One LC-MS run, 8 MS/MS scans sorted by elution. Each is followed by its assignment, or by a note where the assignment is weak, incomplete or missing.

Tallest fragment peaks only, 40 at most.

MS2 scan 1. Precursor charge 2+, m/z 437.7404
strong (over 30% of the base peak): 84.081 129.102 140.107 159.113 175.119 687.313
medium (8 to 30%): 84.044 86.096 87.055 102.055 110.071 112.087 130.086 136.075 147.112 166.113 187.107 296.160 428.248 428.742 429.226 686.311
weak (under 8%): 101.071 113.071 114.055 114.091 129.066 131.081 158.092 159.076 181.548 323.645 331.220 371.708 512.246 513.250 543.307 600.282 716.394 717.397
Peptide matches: unidentified

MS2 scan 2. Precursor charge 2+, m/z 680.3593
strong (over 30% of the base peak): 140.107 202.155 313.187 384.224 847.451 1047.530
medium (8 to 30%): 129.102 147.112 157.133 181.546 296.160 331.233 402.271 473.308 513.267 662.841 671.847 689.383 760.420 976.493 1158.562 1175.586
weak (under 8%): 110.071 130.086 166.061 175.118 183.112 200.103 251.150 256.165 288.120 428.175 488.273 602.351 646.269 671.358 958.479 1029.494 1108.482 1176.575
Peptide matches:
* K[+56.0262]QAESASEAAK[+56.0262]K 90%
Modified residues: propionylation on K1 and propionylation on K11
Calculated monoisotopic mass: 1358.7042 Da
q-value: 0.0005
Fragment matches: 147.112 -> y1+, 331.233 -> y2+, 402.271 -> y3+, 473.308 -> y4+, 602.351 -> y5+, 689.383 -> y6+, 760.420 -> y7+, 847.451 -> y8+, 976.493 -> y9+, 1047.530 -> y10+, 1175.586 -> y11+, 313.187 -> b2+, 384.224 -> b3+, 513.267 -> b4+, 129.102 -> y1-H2O+, 130.086 -> y1-NH3+, 958.479 -> y9-H2O+, 1158.562 -> y11-NH3+, 296.160 -> b2-NH3+, 157.133 -> a1+, 671.358 -> parent-H2O++, 671.847 -> parent-NH3++, 200.103 -> internal-QA, 256.165 -> internal-AK[+56.0262], 288.120 -> internal-AES

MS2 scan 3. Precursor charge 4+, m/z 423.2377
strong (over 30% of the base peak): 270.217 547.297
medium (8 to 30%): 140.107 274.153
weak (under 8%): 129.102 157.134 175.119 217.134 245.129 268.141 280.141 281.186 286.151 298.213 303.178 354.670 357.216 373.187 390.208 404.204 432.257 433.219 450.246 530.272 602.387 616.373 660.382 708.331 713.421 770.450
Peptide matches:
* RHWGGNVLGPK[+56.0262]SVAR 40%
Fragment matches: 175.119 -> y1+, 432.257 -> y4+, 616.373 -> y5+, 713.421 -> y6+, 357.216 -> y6++, 770.450 -> y7+, 708.331 -> b6+, 354.670 -> b6++, 404.204 -> b7++

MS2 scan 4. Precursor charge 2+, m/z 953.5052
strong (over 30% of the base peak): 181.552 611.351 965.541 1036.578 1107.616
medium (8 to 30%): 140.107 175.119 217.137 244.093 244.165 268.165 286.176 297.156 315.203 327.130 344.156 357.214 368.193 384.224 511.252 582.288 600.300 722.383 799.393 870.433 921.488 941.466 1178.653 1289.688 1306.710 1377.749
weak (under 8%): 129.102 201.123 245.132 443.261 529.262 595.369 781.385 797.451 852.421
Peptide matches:
* DQTK[+56.0262]AQAAAPASVPAQAPK 90%
Modified residues: propionylation on K4
Calculated monoisotopic mass: 1904.9956 Da
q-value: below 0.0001
Fragment matches: 244.165 -> y2+, 315.203 -> y3+, 443.261 -> y4+, 611.351 -> y6+, 797.451 -> y8+, 965.541 -> y10+, 1036.578 -> y11+, 1107.616 -> y12+, 1178.653 -> y13+, 1306.710 -> y14+, 1377.749 -> y15+, 244.093 -> b2+, 529.262 -> b4+, 600.300 -> b5+, 799.393 -> b7+, 870.433 -> b8+, 941.466 -> b9+, 129.102 -> y1-H2O+, 1289.688 -> y14-NH3+, 327.130 -> b3-H2O+, 511.252 -> b4-H2O+, 582.288 -> b5-H2O+, 781.385 -> b7-H2O+, 852.421 -> b8-H2O+, 268.165 -> internal-VPA, 286.176 -> internal-TK[+56.0262], 297.156 -> internal-PAQ, 357.214 -> internal-TK[+56.0262]A, 368.193 -> internal-PAQA, 384.224 -> internal-K[+56.0262]AQ

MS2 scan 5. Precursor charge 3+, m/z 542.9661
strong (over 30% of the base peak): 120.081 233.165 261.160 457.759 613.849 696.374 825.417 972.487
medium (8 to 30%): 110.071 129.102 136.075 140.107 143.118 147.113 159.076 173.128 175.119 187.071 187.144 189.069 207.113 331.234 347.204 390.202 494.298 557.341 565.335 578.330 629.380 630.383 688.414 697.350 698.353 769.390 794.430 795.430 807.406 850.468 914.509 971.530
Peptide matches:
* ADTIAK[+56.0262]NELHK[+56.0262]FK 40%
Fragment matches: 147.113 -> y1+, 971.530 -> y7+, 578.330 -> y8++, 613.849 -> y9++, 187.071 -> b2+, 129.102 -> y1-H2O+, 159.076 -> a2+, 110.071 -> H immonium, 120.081 -> F immonium

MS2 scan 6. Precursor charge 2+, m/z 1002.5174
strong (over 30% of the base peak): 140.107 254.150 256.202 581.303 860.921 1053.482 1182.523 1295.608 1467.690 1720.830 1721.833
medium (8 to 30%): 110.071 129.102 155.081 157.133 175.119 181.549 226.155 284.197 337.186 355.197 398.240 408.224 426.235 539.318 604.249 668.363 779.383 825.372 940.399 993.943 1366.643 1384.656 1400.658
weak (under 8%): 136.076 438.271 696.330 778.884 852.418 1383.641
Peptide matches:
* K[+56.0262]VPGVTAIELDEDTGTFR 80%
* [+56.0262]-KVPGVTAIELDEDTGTFR 5%
The fragments leave the site open.
Fragment matches under the best match: 175.119 -> y1+, 581.303 -> y5+, 696.330 -> y6+, 825.372 -> y7+, 940.399 -> y8+, 1053.482 -> y9+, 1182.523 -> y10+, 1295.608 -> y11+, 1366.643 -> y12+, 1467.690 -> y13+, 1720.830 -> y16+, 860.921 -> y16++, 284.197 -> b2+, 438.271 -> b4+, 157.133 -> a1+, 256.202 -> a2+, 155.081 -> internal-PG, 254.150 -> internal-VPG, 355.197 -> internal-PGVT, 426.235 -> internal-PGVTA, 539.318 -> internal-PGVTAI, 1721.833 -> y16+ iso1

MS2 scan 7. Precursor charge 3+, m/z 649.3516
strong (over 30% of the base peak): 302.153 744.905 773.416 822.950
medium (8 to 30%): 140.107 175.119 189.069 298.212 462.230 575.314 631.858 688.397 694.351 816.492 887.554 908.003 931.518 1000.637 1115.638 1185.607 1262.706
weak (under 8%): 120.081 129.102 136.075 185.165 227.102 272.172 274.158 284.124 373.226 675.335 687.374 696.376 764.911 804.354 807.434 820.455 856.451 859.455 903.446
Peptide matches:
* MGIVGPEFK[+56.0262]DKLLSAER 90%
Modified residues: propionylation on K9
Calculated monoisotopic mass: 1945.0343 Da
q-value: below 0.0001
Fragment matches: 175.119 -> y1+, 462.230 -> y4+, 575.314 -> y5+, 688.397 -> y6+, 816.492 -> y7+, 931.518 -> y8+, 1115.638 -> y9+, 1262.706 -> y10+, 631.858 -> y10++, 696.376 -> y11++, 744.905 -> y12++, 773.416 -> y13++, 822.950 -> y14++, 908.003 -> y16++, 189.069 -> b2+, 302.153 -> b3+, 687.374 -> y11-H2O++, 274.158 -> a3+, 227.102 -> internal-PE, 284.124 -> internal-GPE, 120.081 -> F immonium

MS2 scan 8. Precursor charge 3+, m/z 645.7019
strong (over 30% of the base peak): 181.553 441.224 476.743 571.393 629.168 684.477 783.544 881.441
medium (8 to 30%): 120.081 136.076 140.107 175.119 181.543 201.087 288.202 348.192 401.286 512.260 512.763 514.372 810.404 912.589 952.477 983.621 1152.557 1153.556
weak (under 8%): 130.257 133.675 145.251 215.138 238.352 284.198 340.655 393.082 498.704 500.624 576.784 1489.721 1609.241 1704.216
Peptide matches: no confident match

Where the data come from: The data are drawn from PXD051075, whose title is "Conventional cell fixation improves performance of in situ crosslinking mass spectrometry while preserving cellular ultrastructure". Species in the dataset: Escherichia coli and Homo sapiens. Sample conditions: strain: A549; material: cells; treatment: 4% formaldehyde fixation; dose: 1 mM labeling reagent; time: 30 min labeling; medium: Ham's F-12K with 10% FBS. The digesting enzyme was trypsin. Instrument: Orbitrap Eclipse (fragmentation by HCD).